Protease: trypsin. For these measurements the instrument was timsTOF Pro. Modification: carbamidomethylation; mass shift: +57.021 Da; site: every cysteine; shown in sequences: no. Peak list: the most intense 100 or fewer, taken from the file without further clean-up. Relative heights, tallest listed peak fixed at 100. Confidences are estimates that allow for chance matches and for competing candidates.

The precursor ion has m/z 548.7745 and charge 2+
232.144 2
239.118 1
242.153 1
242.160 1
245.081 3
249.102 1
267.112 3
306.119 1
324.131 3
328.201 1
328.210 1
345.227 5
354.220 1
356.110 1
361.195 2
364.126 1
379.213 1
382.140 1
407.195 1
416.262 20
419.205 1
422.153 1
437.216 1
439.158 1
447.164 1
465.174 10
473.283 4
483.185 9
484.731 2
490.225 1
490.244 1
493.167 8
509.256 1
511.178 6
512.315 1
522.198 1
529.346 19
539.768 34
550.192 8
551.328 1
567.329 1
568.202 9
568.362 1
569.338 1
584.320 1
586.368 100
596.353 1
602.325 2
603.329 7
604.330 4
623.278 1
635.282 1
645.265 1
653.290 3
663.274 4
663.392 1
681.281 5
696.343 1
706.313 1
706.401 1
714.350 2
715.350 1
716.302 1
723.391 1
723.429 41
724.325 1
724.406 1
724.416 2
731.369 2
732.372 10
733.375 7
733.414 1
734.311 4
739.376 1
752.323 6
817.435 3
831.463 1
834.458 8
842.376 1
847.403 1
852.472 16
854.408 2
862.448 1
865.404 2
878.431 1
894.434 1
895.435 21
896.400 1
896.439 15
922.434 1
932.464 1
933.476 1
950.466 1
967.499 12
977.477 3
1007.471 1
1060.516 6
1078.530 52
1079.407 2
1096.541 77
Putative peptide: EDEHGLALGR
Est. probability: 0.99
Mods: none; Calculated mass: 1095.5309 Da; Error: +3.2 ppm; Measured neutral mass: 1095.534 Da; Order not fixed by the main ion series: none
Ions assigned:
232.144 y(2)
245.081 b(2)
306.119 EHG-18 internal
324.131 EHG internal
328.201 y(3)-17
345.227 y(3)
356.110 b(3)-18
364.126 DEH-18 internal
382.140 DEH internal
416.262 y(4)
437.216 EHGL internal
439.158 DEHG internal
483.185 a(4)
493.167 b(4)-18
511.178 b(4)
512.315 y(5)-17
529.346 y(5)
539.768 p-18^2
568.202 b(5)
569.338 y(6)-17
586.368 y(6)
653.290 a(6)
663.274 b(6)-18
681.281 b(6)
706.401 y(7)-17
723.429 y(7)
724.325 a(7)
734.311 b(7)-18
752.323 b(7)
834.458 y(8)-18
847.403 b(8)-18
852.472 y(8)
865.404 b(8)
922.434 b(9)
950.466 y(9)-17
967.499 y(9)
1096.541 p
Looks chimeric with: AQYEEIANR (2+), giving y(4) 473.283, y(5) 602.325, y(6) 731.369, y(7) 894.434